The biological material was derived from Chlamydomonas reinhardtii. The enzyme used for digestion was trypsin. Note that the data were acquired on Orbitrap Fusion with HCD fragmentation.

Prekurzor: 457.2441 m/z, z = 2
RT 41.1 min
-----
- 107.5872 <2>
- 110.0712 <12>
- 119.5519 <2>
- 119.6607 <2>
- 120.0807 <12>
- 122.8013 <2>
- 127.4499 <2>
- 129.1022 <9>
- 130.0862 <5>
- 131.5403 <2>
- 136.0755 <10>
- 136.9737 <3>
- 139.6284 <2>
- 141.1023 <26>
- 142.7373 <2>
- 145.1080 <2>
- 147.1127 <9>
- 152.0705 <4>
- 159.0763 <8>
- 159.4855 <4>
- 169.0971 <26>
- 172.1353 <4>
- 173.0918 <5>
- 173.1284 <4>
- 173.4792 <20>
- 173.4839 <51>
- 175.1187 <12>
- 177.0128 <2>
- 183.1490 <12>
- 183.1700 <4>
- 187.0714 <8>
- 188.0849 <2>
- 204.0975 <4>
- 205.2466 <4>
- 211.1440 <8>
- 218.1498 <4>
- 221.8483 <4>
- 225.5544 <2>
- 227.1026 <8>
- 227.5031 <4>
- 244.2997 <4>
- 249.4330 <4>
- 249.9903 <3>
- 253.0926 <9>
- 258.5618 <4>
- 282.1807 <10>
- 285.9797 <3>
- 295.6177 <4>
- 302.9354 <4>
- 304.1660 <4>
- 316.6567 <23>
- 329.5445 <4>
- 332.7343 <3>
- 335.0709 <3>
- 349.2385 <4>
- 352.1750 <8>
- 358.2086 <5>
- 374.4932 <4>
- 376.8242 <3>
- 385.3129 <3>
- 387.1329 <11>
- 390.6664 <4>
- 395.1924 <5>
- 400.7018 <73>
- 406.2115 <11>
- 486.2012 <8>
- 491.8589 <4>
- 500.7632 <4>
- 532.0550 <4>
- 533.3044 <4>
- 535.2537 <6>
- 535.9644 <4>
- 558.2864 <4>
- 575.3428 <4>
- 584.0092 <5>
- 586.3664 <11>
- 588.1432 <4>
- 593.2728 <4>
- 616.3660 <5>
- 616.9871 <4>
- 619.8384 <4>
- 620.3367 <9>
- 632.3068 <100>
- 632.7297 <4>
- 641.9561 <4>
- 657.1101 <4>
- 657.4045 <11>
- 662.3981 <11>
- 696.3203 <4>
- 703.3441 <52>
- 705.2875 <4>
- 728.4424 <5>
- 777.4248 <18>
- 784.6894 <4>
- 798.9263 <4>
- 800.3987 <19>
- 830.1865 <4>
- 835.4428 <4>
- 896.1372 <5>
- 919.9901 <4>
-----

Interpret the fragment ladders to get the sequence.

The precursor sits at m/z 457.2441 with charge 2+, so the neutral mass is 912.474 Da.

For the y series, read from the C-terminus and start from water plus a proton (19.018):
y1 147.1127: +128.0949 = K
y3 406.2115: +259.0988 = a gap that may be C(+57.02) + V, or M + Q (this step gives no order)
y4 535.2537: +129.0422 = E
y5 632.3068: +97.0531 = P
y6 703.3441: +71.0373 = A
y7 800.3987: +97.0546 = P
MH+ minus the last y ion: 113.08 = L/I

The b ions, taken from the N-terminus, build up from a proton (1.007):
b2 211.1440: +210.1367 = a gap that may be L/I + P (this step gives no order)
b3 282.1807: +71.0367 = A

Putting the steps together: LPAPE[259.0988]K. This is not a full sequence. Mass does not tell L from I, so L stands for either.

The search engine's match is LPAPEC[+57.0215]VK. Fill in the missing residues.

- C[+57.0215]V: calculated 259.099, observed 259.0988
Whole peptide: calculated 912.474 Da, measured 912.474.

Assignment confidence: 99%
Interpreted peaks: 129.1022 y1-18, 130.0862 y1-17, 147.1127 y1, 183.1490 a2, 211.1440 b2, 282.1807 b3, 316.6567 y5^2+, 352.1750 y6^2+, 387.1329 internal-PEC[+57.0215], 395.1924 internal-PAPE, 400.7018 y7^2+, 406.2115 y3, 486.2012 internal-PEC[+57.0215]V, 535.2537 y4, 632.3068 y5, 703.3441 y6, 800.3987 y7